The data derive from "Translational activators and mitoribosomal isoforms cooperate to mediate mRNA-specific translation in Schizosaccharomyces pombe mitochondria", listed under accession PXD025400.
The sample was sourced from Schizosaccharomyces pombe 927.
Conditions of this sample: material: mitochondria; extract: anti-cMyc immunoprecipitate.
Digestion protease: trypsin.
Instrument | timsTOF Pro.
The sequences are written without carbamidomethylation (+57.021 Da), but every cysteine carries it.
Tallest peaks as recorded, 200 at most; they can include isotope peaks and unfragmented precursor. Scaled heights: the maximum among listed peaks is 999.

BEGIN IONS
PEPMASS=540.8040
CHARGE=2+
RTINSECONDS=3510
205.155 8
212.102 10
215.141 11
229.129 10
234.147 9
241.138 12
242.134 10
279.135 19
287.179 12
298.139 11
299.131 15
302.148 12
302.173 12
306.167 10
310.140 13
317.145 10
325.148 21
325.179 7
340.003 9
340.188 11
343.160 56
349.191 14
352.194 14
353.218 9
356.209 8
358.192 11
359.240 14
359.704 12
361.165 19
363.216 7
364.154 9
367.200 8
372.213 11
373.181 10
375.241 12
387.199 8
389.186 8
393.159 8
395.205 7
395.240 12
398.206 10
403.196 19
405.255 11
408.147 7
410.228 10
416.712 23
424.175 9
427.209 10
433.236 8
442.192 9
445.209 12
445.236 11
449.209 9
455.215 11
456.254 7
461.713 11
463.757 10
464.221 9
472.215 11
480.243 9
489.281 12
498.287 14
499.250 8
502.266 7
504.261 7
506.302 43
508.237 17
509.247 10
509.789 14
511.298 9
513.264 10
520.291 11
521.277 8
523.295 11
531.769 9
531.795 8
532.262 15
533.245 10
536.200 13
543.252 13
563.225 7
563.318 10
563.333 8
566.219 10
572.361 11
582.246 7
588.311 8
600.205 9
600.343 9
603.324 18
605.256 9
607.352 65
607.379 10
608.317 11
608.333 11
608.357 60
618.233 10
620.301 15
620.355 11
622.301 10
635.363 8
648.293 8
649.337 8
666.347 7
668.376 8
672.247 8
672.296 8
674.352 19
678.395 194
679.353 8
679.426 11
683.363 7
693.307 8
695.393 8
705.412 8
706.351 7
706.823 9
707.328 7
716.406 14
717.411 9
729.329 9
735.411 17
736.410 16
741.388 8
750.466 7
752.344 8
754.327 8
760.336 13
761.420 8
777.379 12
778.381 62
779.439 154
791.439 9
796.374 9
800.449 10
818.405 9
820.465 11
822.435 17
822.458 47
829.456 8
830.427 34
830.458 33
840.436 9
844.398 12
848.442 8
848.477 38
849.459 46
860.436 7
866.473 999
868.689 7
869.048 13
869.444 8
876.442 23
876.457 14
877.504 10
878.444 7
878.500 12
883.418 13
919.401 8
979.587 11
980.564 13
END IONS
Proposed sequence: TISTATFIAR
Confidence in the match: 0.99
Could also be: none
Formula: C48H81N13O15
Mass error: -3.8 ppm
Backbone bonds with an ion: 6 of 9
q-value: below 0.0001
From protein: Uncharacterized protein C8F11.08c (SPAC8F11.08c, Q9UT29)
Species: Schizosaccharomyces pombe
Neutral mass: 1079.593 Da
Residues whose order the peaks leave open: T1-I2, I8-R10
Ion assignments: 215.141 [b2] | 229.129 [y2-NH3] | 302.173 [b3] | 359.240 [y3] | 489.281 [y4-NH3] | 506.302 [y4] | 531.795 [p-H2O²⁺] | 607.352 [y5] | 678.395 [y6] | 761.420 [y7-H2O] | 779.439 [y7] | 848.477 [y8-H2O] | 849.459 [y8-NH3] | 866.473 [y8]